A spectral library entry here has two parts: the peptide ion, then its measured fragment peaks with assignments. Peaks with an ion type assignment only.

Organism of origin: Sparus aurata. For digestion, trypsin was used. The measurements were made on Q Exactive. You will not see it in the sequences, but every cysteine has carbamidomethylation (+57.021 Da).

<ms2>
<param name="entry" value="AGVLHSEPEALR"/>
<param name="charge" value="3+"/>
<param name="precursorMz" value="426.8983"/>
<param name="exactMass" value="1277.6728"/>
<MZ>101.0714 102.0554 110.0716 129.0661 175.1190 228.1341 293.1709 359.2393 460.7320 488.2827 517.2728 585.3353 714.3730 801.4106</MZ>
<i>621 171 420 134 1000 90 98 168 119 136 523 280 97 234</i>
<ann>"a2" "E immonium" "H immonium" "b2" "y1" "b3" "y5²⁺" "y3" "b9²⁺" "y4" "y9-H2O²⁺" "y5" "y6" "y7"</ann>
</ms2>
Estimated confidence: 0.99